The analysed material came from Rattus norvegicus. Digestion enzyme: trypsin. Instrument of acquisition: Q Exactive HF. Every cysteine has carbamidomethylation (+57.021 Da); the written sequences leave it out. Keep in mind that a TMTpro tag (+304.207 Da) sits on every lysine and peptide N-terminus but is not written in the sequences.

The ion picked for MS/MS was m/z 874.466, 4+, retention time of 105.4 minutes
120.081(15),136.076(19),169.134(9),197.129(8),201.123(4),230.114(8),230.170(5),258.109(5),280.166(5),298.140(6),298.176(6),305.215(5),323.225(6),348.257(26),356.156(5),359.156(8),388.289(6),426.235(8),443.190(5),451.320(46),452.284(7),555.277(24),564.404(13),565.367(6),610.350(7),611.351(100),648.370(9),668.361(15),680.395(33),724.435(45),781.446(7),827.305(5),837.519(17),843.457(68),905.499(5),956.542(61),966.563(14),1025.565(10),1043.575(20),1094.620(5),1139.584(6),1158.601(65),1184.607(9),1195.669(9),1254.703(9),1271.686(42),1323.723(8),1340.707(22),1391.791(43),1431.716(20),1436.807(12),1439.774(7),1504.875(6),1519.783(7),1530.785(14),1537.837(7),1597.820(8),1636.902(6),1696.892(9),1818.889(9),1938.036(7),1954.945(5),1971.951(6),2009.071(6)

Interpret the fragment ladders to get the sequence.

Precursor neutral mass is 3493.835 Da (m/z 874.466, charge state 4+).

The y ions, taken from the C-terminus, build up from water plus a proton (19.018):
y1 451.320: +432.302 = K(+304.21)
y2 611.351: +160.031 = C(+57.02)
y3 724.435: +113.084 = L/I
y4 837.519: +113.084 = L/I
y5 966.563: +129.044 = E
y6 1094.620: +128.057 = Q
y7 1195.669: +101.049 = T
y9 1391.791: +196.122 = maybe P + V; order not shown
y10 1504.875: +113.084 = L/I
What remains between the final y ion and the whole peptide (MH+)? 1989.97 = residues not identified by this step

In the b series, reading runs from the N-terminus and begins at a proton (1.007):
b1 452.284: +451.277 = F with the terminal +304.21
b2 565.367: +113.083 = L/I
b3 680.395: +115.028 = D
b4 843.457: +163.062 = Y
b5 956.542: +113.085 = L/I
b6 1043.575: +87.033 = S
b7 1158.601: +115.026 = D
b8 1271.686: +113.085 = L/I
b9 1431.716: +160.030 = C(+57.02)
b10 1530.785: +99.069 = V
b ion 1818.889: +288.104 = maybe C(+57.02) + Q; order not shown

Across the two ladders, b 1818.889 to the complement of y 1504.875: 172.09 = maybe A + T; order not shown

These singly charged ions give only part of the sequence: FLDYLSDLCV[gap 288.104][gap 172.09]L[gap 196.122]TQELLCK. Leu and Ile weigh the same, so both are written L.

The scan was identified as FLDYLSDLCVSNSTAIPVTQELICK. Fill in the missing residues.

SNS weighs 288.107, for the gap of 288.104.
TA weighs 172.085, for the gap of 172.09.
PV weighs 196.121, for the gap of 196.122.
Its calculated mass is 3493.833 Da, and the precursor gives 3493.835.

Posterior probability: 0.99
Fragment ions:
* 451.320 = y1+
* 611.351 = y2+
* 724.435 = y3+
* 837.519 = y4+
* 966.563 = y5+
* 1094.620 = y6+
* 1195.669 = y7+
* 1391.791 = y9+
* 1504.875 = y10+
* 452.284 = b1+
* 565.367 = b2+
* 680.395 = b3+
* 843.457 = b4+
* 956.542 = b5+
* 1043.575 = b6+
* 1158.601 = b7+
* 1271.686 = b8+
* 1431.716 = b9+
* 1530.785 = b10+
* 1818.889 = b13+
* 1025.565 = b6-H2O+
* 169.134 = PV-CO internal
* 197.129 = PV internal
* 201.123 = LS internal
* 230.114 = TQ internal
* 258.109 = QE internal
* 280.166 = PVT-H2O internal
* 298.176 = PVT internal
* 359.156 = TQE internal
* 426.235 = PVTQ internal
* 555.277 = PVTQE internal
* 668.361 = PVTQEL internal
* 120.081 = imm. F
* 136.076 = imm. Y
* 305.215 = whole tag